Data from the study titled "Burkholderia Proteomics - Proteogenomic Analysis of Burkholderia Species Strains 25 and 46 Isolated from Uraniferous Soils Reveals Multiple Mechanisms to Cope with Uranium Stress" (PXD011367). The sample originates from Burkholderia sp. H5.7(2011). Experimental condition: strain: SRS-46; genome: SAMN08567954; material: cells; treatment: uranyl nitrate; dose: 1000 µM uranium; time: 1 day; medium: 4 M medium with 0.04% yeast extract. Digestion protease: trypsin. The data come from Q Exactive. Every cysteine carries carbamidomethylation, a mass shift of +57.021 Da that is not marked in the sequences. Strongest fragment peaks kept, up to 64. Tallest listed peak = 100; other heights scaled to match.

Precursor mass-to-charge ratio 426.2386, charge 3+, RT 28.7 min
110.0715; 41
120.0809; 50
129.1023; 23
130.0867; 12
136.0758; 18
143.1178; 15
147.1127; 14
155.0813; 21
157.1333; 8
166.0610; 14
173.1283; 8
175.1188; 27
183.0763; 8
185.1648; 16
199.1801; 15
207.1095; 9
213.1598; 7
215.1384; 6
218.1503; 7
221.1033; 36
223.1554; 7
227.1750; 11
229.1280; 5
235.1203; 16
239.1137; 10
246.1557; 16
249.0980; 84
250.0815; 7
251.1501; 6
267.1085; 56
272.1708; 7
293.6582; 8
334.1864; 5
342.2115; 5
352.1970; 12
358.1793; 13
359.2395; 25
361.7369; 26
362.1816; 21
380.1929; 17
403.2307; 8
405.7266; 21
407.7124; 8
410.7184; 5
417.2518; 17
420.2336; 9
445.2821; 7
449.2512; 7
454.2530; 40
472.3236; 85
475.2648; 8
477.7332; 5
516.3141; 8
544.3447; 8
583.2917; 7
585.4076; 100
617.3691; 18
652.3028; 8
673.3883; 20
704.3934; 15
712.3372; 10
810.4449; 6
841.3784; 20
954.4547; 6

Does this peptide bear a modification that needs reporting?
No modification to report.

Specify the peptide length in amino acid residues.
The peptide has 12 residues.

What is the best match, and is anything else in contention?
{"QAGLPHEVLNAK": "99%"}

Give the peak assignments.
immonium H (110.07), y1-18 (129.10), y1-17 (130.09), y1 (147.11), b2-17 (183.08), y2 (218.15), a3 (229.13), b3-18 (239.11), b6-18(2+) (293.66), b4-18 (352.20), b7-18(2+) (358.18), y7(2+) (405.73), b8-18(2+) (407.71), precursor-18(3+) (420.23), b5-18 (449.25), y8(2+) (454.25), y5 (544.34), y6 (673.39), y7 (810.44)

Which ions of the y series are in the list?
y1, y2, y5, y6, y7 and y8.

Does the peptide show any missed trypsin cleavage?
Zero.

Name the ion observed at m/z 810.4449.
Peak m/z 810.4449 -> y7: the last 7 residues (HEVLNAK), charge 1+.

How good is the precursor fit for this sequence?
The expected m/z is 426.2385, making the error +0.3 ppm.